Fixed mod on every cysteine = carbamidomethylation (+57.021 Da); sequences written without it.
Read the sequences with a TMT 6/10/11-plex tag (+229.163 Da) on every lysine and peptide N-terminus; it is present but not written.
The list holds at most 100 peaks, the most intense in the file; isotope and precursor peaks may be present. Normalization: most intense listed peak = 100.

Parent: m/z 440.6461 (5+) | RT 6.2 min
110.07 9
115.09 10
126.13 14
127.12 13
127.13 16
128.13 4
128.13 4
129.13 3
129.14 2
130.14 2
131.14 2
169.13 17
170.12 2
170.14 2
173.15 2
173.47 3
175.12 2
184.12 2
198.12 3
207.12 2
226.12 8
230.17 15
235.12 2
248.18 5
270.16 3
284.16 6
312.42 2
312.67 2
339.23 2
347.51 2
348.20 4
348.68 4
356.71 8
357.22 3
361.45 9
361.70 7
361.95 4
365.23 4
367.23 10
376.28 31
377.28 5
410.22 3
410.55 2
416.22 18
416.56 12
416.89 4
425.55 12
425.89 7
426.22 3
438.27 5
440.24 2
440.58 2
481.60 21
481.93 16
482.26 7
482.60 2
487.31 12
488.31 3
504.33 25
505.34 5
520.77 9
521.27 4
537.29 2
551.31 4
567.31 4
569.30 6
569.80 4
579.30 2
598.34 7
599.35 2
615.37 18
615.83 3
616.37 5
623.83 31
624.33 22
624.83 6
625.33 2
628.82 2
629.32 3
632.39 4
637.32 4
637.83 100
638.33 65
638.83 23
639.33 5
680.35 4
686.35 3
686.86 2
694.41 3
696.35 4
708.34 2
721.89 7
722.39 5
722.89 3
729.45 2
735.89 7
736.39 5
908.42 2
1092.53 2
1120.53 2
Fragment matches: y1 +K = 376.28, y2 +Q = 504.33, y3 +Q = 632.39, y4 +P = 729.45, y4 2+ = 365.23, b1 +H = 367.23, b1 2+ = 184.12, b2 +A = 438.27, b3 +E = 567.31, b3 2+ = 284.16, b4 +E = 696.35, b4 2+ = 348.68, b7 2+ +STR = 520.77, b7 3+ = 347.51, b8 2+ +P = 569.30, b9 2+ +H = 637.83, b9 3+ = 425.55, b10 2+ +P = 686.35, b11 2+ +V = 735.89, y2-NH3 = 487.31, y3-NH3 = 615.37, y4-NH3 2+ = 356.71, b9-H2O 2+ = 628.82, a1 = 339.23, internal PQ-CO = 198.12, internal PH-CO = 207.12, internal PQ = 226.12, internal PH = 235.12, Imm-H = 110.07, whole tag = 230.17, reporter = 126.13, reporter = 127.12, reporter = 127.13, reporter = 128.13, reporter = 128.13, reporter = 129.13, reporter = 129.14, reporter = 130.14, reporter = 131.14, y4-NH3 2+ isotope = 357.22, y1 isotope = 377.28, b9 3+ isotope = 425.89, b9 3+ 2nd isotope = 426.22, y2-NH3 isotope = 488.31, y2 isotope = 505.34, b7 2+ isotope = 521.27, b8 2+ isotope = 569.80, y3-NH3 isotope = 616.37, b9-H2O 2+ isotope = 629.32, b9 2+ isotope = 638.33, b9 2+ 2nd isotope = 638.83, b9 2+ 3rd isotope = 639.33, b10 2+ isotope = 686.86, b11 2+ isotope = 736.39
Proposed sequence: HAEESTRPHPVPQQK (confident, 99%)
Elemental formula: C90[13C]8H157N27[15N]2O28
Explained intensity: 65%
Bond coverage: 12 of 14
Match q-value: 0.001
Protein: Ornithine aminotransferase (CTHT_0070940, G0SFI4)
Neutral mass: 2198.194 Da
Cleavage: one end was not made by the enzyme
Order not fixed by the main ion series: S5-R7

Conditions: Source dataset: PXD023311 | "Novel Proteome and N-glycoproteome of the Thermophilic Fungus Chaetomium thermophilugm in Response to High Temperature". Source species: Thermochaetoides thermophila. Sample conditions: strain: CGMCC 3.17990; material: mycelium; medium: CCM medium; time: 3 days growth; temperature: 30, 50 and 55 °C mixed in one TMT set; fraction: 15. For digestion, trypsin was used. Instrument: Q Exactive Plus (fragmentation by HCD).